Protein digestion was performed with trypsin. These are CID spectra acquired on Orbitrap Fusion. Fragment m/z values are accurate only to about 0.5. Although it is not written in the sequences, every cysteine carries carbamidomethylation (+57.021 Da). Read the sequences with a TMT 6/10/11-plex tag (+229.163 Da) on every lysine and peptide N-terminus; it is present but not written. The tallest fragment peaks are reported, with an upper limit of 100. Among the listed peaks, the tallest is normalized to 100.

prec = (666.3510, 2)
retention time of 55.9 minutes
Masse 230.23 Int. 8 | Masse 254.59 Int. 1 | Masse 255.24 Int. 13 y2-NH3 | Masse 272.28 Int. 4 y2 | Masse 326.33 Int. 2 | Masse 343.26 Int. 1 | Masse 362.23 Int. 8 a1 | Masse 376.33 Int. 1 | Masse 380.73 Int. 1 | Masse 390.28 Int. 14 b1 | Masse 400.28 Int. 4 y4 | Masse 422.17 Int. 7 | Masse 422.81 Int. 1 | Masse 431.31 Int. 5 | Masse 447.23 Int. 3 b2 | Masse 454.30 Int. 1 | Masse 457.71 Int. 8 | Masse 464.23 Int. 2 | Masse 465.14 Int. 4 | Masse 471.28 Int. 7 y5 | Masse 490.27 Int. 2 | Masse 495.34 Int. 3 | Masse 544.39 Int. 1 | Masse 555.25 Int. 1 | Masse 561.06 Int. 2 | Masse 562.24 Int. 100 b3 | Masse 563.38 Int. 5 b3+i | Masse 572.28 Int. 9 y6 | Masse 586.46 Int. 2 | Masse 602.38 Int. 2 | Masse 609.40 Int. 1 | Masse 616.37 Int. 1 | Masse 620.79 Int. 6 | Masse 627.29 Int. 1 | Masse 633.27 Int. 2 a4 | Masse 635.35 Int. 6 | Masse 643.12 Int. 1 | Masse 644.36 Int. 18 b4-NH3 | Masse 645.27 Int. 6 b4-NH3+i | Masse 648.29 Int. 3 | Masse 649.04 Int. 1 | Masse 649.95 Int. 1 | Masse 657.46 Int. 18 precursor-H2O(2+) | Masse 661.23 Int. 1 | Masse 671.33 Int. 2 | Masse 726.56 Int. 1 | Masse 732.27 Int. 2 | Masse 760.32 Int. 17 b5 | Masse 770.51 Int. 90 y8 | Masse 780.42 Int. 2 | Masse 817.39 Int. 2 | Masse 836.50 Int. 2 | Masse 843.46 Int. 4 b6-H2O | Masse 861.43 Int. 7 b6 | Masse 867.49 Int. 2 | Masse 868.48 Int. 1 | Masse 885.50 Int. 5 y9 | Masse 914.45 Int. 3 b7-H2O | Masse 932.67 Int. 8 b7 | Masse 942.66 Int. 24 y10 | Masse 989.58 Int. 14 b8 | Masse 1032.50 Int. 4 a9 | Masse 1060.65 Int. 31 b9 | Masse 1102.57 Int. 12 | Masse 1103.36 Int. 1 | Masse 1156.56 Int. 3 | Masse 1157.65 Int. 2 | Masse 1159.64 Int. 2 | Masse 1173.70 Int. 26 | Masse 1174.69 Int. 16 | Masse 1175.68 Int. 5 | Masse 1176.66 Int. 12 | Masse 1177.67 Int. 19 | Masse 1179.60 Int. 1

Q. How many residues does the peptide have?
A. Residue count: 11.

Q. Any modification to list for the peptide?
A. No modification to report.

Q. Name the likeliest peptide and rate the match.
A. CGDVVTAGAPR
Reliability: confident
Next best: -

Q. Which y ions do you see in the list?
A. y2, y4, y5, y6, y8, y9 and y10.

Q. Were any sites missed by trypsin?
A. No, none.

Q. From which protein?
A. Phosphoenolpyruvate synthase (PAPYR_4455, A0ABQ8UQ76), residues 1348 to 1358.

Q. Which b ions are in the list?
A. b1, b2, b3, b5, b6, b7, b8 and b9.